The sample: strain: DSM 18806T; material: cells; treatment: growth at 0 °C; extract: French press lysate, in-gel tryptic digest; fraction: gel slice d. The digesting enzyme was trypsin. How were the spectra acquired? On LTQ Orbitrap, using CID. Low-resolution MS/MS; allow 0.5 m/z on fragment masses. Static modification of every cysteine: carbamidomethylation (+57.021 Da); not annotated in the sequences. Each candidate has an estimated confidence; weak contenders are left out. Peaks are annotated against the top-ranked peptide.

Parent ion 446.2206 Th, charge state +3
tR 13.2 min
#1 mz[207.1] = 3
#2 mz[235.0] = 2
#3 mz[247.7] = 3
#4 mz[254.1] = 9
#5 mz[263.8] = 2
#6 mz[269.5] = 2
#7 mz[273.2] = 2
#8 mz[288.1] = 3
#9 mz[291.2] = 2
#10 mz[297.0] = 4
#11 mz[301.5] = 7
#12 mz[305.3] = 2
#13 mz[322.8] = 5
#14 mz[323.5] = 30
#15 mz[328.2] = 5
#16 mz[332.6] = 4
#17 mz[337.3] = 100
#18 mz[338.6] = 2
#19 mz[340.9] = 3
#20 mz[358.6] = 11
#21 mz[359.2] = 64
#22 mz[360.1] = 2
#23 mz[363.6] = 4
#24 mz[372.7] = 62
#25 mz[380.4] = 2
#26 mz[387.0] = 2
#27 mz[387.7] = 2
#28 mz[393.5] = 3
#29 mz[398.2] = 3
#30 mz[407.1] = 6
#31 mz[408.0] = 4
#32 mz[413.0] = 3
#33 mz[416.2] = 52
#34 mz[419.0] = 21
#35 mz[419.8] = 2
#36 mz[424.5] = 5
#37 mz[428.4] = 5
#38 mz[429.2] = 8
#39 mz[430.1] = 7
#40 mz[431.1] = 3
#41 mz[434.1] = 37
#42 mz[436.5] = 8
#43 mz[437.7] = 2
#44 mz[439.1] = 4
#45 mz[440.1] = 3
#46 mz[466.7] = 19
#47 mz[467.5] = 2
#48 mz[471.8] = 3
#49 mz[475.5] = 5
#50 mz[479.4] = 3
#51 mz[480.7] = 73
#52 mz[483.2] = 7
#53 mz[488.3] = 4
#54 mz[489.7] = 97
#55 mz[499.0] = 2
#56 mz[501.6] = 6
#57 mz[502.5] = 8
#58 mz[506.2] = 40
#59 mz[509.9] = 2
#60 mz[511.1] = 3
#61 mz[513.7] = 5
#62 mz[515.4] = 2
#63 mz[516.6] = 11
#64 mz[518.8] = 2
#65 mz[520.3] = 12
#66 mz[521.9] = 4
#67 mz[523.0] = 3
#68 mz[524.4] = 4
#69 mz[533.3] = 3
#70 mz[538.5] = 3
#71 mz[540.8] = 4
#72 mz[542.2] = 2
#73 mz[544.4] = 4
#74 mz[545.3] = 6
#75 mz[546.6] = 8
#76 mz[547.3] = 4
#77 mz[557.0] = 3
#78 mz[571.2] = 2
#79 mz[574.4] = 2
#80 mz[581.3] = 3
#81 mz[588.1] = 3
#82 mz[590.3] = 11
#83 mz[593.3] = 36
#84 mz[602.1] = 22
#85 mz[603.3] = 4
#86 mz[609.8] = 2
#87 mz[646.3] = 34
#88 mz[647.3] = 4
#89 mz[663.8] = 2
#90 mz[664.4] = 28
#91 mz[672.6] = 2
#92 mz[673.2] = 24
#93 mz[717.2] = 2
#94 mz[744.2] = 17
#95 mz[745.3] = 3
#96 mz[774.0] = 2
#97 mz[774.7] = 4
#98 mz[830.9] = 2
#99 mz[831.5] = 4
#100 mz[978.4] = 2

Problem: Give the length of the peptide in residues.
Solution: A total of 13 residues.

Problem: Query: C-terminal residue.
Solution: R, that is, arginine.

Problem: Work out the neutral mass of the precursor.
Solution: Subtract 1.00728 from the m/z and multiply the result by 3: 1335.640 Da.

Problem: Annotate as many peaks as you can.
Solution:
359.2: y3 +PSR
506.2: y4 +F
593.3: y5 +S
664.4: y6 +A
254.1: b2 +RP
398.2: b4 +GS
545.3: b5 +M(ox)
602.1: b6 +G
673.2: b7 +A
337.3: b7²⁺
744.2: b8 +A
372.7: b8²⁺
416.2: b9²⁺ +S
978.4: b10 +F
489.7: b10²⁺
480.7: b10-H2O²⁺
360.1: y3 iso1
603.3: b6 iso1
745.3: b8 iso1

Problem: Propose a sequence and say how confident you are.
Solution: RPGSM(ox)GAASFPSR
Chance of being right: 99%
Competing matches: n/a

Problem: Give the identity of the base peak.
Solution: m/z 337.3 is b7²⁺: the first 7 residues (RPGSMGA), charge 2+.